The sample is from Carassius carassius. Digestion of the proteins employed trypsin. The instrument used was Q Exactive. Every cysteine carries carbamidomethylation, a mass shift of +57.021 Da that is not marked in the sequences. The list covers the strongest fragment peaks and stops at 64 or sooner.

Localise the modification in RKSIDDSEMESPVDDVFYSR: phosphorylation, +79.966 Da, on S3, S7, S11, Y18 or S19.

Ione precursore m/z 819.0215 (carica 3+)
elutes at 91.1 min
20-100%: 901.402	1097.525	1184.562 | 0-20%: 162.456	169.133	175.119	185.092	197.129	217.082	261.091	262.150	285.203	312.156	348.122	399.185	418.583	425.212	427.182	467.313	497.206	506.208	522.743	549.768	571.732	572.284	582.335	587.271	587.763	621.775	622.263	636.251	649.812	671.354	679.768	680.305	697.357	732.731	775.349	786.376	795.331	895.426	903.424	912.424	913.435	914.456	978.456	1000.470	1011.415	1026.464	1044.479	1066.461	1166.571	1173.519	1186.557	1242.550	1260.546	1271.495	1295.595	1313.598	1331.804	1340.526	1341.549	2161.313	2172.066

The site of modification is S3; the peptide is RKS[Phospho]IDDSEMESPVDDVFYSR. S3, not S7, is consistent with b5 at 680.305 and b6 at 795.331. Localization to S3 is in line with b8 at 1011.415, y10 at 1184.562 and y11 at 1313.598; localization to S11 is not. Placement on S3 fits y7 at 901.402, y9 at 1097.525 and y10 at 1184.562; placement on Y18 does not.

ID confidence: 0.99
Peak labels: 175.119 = y1 +R; 262.150 = y2 +S; 425.212 = y3 +Y; 572.284 = y4 +F; 671.354 = y5 +V; 786.376 = y6 +D; 901.402 = y7 +D; 1000.470 = y8 +V; 1097.525 = y9 +P; 1184.562 = y10 +S; 1313.598 = y11 +E; 285.203 = b2 +RK; 680.305 = b5 +S[Phospho]ID; 795.331 = b6 +D; 1011.415 = b8 +SE; 506.208 = b8 2+; 571.732 = b9 2+ +M; 1271.495 = b10 +E; 636.251 = b10 2+; 679.768 = b11 2+ +S; 1295.595 = y11-H2O; 467.313 = b4-H3PO4; 582.335 = b5-H3PO4; 697.357 = b6-H3PO4; 913.435 = b8-H3PO4; 497.206 = b8-H2O 2+; 1044.479 = b9-H3PO4; 522.743 = b9-H3PO4 2+; 1173.519 = b10-H3PO4; 1260.546 = b11-H3PO4; 1340.526 = b11-H2O; 169.133 = internal PV-CO; 185.092 = internal SP; 197.129 = internal PV; 217.082 = internal SE; 261.091 = internal EM; 312.156 = internal PVD; 348.122 = internal SEM; 399.185 = internal SPVD; 427.182 = internal PVDD